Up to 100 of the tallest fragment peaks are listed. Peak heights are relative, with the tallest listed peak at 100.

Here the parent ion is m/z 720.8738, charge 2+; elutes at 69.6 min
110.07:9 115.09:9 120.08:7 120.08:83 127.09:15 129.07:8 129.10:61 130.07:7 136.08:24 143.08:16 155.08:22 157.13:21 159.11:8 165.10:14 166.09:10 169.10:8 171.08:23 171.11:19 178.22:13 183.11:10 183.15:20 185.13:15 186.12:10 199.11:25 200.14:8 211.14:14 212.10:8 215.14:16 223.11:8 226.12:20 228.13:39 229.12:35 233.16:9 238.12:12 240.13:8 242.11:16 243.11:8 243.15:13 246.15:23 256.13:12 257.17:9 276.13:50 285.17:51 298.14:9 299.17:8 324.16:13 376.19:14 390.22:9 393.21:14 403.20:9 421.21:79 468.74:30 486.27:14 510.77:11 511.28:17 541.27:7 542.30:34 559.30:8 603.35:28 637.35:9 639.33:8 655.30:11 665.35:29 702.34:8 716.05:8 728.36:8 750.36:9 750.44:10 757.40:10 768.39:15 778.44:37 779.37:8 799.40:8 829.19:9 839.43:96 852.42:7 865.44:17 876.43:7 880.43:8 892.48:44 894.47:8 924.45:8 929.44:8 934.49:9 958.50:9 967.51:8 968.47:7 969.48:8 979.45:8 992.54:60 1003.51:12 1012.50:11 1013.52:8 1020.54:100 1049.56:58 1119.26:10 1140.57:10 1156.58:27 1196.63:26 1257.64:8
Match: RQPPWLNQPTGF
Confidence: near certain
Modifications: none | Elemental formula: C67H97N19O17 | Monoisotopic mass: 1439.7310 Da | Bond coverage: 8 of 11 | Protein: LIM domain only protein 7 (LMO7, Q8WWI1) | Residues: 1523-1534 | Organism: Homo sapiens | Observed mass: 1439.733 Da | Residues the ladder does not order: R1-Q2, P3-W5
Fragment ions:
* 120.08 = F immonium
* 166.09 = y1
* 223.11 = y2
* 238.12 = int PTG-H2O
* 256.13 = int PTG
* 257.17 = a2
* 285.17 = b2
* 324.16 = y3
* 403.20 = y4-H2O
* 421.21 = y4
* 510.77 = b8^2
* 559.30 = b9^2
* 639.33 = int PWLNQ
* 665.35 = b5
* 750.44 = a6
* 778.44 = b6
* 892.48 = b7
* 992.54 = a8
* 1003.51 = b8-NH3
* 1020.54 = b8
* 1156.58 = y10
* 1257.64 = b11-H2O

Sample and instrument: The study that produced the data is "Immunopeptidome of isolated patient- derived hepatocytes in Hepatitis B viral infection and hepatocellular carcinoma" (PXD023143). Sample species: Homo sapiens. Sample details: extract: HLA-I bound peptides (immunoprecipitation). A protease was not used on the sample before the peptides were measured. The spectra come from Orbitrap Fusion Lumos, and fragmentation was by HCD.